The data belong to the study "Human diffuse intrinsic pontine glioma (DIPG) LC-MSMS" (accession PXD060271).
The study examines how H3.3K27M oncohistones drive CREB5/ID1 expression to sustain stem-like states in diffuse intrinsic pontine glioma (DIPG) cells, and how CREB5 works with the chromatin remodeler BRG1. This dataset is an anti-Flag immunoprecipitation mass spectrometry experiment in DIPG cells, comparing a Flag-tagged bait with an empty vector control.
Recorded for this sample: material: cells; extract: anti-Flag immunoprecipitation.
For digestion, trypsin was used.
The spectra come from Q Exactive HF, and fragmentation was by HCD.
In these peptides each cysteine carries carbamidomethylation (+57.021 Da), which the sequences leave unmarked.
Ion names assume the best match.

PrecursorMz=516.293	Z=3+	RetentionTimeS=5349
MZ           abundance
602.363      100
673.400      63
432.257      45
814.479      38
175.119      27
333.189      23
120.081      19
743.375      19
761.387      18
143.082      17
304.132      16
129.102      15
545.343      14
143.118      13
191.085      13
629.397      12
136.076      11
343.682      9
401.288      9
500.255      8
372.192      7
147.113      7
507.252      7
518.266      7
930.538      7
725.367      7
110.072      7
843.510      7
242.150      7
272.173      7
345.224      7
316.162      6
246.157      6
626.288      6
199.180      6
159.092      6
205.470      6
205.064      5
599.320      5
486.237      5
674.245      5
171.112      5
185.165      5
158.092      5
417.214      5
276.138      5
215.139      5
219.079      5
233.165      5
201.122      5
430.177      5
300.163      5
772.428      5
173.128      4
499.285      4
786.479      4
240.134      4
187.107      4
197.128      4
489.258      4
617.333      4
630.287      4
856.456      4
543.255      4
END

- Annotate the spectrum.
  143.12 -> internal GL-28 | 158.09 -> y1-17 | 171.11 -> internal GL | 173.13 -> internal TV-28 | 175.12 -> y1 | 187.11 -> internal VS | 197.13 -> internal IT-18 | 201.12 -> internal TV | 205.06 -> b2 | 215.14 -> internal IT | 240.13 -> b3-64 | 242.15 -> internal GLA | 246.16 -> y2 | 276.14 -> a3 | 304.13 -> b3 | 316.16 -> y3-17 | 333.19 -> y3 | 417.21 -> b4 | 432.26 -> y4 | 500.26 -> b5-18 | 518.27 -> b5 | 545.34 -> y5 | 599.32 -> b6-18 | 602.36 -> y6 | 617.33 -> b6 | 673.40 -> y7 | 743.38 -> b8-18 | 761.39 -> b8 | 786.48 -> y8 | 843.51 -> y9 | 856.46 -> b9-18 | 930.54 -> y10

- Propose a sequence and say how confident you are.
  M[Oxidation]GVITVSGLAGLVSAR
Est. probability: 0.99
Other candidates: nothing close

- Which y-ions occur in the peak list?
  y1, y2, y3, y4, y5, y6, y7, y8, y9 and y10.

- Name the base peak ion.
  At m/z 602.363 the ion is y6, which denotes the last 6 residues (GLVSAR), charge 1+.